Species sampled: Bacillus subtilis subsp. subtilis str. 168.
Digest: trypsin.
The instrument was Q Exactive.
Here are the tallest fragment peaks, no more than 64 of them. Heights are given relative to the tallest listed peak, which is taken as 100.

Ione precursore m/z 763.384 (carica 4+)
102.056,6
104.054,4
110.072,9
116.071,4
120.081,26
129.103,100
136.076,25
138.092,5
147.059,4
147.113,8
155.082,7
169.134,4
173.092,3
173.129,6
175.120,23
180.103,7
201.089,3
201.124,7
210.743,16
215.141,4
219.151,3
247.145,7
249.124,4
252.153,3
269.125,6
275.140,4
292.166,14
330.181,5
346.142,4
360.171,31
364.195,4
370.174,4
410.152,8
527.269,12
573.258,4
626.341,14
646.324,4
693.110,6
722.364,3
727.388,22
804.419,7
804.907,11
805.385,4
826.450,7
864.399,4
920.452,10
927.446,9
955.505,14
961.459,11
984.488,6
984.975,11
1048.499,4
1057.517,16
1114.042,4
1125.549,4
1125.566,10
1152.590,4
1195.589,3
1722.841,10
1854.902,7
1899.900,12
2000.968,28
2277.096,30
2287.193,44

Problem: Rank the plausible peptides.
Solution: YKPGNTLYLFMDGRNEPVEVTVNTHR (99%)

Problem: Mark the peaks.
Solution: Imm-E 102.056 | Imm-M 104.054 | Imm-H 110.072 | Imm-F 120.081 | Imm-Y 136.076 | PG internal 155.082 | VT-CO internal 173.129 | y1 175.120 | VT internal 201.124 | PGN internal 269.125 | b2-NH3 275.140 | b2 292.166 | y6++ 364.195 | y4 527.269 | y5 626.341 | b12++ 722.364 | y6 727.388 | y14++ 804.419 | y7 826.450 | y24+++ 920.452 | y16++ 927.446 | y8 955.505 | b18++ 1048.499 | y18++ 1057.517 | y20++ 1195.589 | y15 1722.841 | b16 1899.900 | y17 2000.968 | y19 2277.096

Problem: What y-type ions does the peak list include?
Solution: y1, y4, y5, y6, y7, y8, y14, y15, y16, y17, y18, y19, y20 and y24.